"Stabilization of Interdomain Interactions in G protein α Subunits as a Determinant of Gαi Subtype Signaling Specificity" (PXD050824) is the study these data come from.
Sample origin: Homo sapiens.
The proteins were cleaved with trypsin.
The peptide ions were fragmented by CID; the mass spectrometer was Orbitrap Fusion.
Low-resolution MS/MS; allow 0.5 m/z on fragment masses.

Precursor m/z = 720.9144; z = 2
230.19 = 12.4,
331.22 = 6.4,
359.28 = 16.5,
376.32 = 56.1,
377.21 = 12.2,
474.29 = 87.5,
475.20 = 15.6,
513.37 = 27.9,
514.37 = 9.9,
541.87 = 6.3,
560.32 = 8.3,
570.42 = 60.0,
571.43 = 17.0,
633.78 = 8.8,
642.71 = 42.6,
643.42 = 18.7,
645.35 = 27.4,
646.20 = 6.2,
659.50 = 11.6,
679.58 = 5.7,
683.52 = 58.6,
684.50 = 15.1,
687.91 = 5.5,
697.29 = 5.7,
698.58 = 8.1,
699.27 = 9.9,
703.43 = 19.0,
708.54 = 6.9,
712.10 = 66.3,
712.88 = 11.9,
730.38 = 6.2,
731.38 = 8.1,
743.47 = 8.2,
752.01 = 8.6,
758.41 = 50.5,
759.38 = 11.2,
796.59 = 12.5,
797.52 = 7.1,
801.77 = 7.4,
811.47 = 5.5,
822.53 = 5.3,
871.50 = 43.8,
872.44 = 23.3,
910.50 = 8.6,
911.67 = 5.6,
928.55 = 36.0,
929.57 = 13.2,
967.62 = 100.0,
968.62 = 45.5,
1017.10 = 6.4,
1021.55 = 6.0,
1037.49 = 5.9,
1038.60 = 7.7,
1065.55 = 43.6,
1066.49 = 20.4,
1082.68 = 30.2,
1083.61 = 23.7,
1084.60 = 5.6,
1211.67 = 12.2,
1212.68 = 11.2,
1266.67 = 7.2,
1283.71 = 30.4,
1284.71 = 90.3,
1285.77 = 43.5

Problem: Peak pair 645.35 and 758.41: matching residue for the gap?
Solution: The peaks are 113.06 apart, matching leucine or isoleucine (L/I) with residue mass 113.08.

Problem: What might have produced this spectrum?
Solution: (tmt)-EDGNILGHK(tmt)
Confidence in the match: 99%

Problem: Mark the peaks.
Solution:
m/z 331.22: a_1
m/z 359.28: b_1
m/z 376.32: y_1
m/z 377.21: y_1 M+1
m/z 474.29: b_2
m/z 475.20: b_2 M+1
m/z 513.37: y_2
m/z 514.37: y_2 M+1
m/z 541.87: y_8^2
m/z 570.42: y_3
m/z 571.43: y_3 M+1
m/z 645.35: b_4
m/z 646.20: b_4 M+1
m/z 683.52: y_4
m/z 684.50: y_4 M+1
m/z 712.10: precursor-H2O^2
m/z 730.38: a_5
m/z 758.41: b_5
m/z 759.38: b_5 M+1
m/z 796.59: y_5
m/z 797.52: y_5 M+1
m/z 871.50: b_6
m/z 872.44: b_6 M+1
m/z 910.50: b_7-H2O or y_6
m/z 928.55: b_7
m/z 929.57: b_7 M+1
m/z 967.62: y_7
m/z 968.62: y_7 M+1
m/z 1065.55: b_8
m/z 1066.49: b_8 M+1
m/z 1082.68: y_8
m/z 1083.61: y_8 M+1